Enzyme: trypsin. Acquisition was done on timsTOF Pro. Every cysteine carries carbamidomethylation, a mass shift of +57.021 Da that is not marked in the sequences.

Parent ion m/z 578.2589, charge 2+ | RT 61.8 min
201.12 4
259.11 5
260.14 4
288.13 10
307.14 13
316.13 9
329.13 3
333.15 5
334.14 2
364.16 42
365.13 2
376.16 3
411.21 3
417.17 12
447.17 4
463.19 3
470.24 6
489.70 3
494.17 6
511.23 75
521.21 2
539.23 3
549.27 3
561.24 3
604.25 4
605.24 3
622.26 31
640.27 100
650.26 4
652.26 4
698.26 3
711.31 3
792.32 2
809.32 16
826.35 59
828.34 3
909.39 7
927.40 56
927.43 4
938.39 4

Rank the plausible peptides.
DLTWEFGCK
Confidence: 0.99
Competing matches: nothing close

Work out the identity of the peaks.
a2 at 201.12 | internal TW-CO at 260.14 | internal TW at 288.13 | y2 at 307.14 | internal WE at 316.13 | internal EFG at 334.14 | y3 at 364.16 | internal FGC at 365.13 | internal TWE at 417.17 | internal WEF at 463.19 | y4 at 511.23 | y5-H2O at 622.26 | y5 at 640.27 | y6-NH3 at 809.32 | y6 at 826.35 | y7-H2O at 909.39 | y7 at 927.40

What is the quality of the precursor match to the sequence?
The computed m/z is 578.2606; the error is therefore -2.9 ppm.

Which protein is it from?
Dermatopontin (LOC113047965, A0A6P6JZ22, Carassius auratus), residues 51 to 59 (other genes whose proteins hold it: 1).

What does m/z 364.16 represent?
The peak at m/z 364.16 is y3: the last 3 residues (GCK), charge 1+.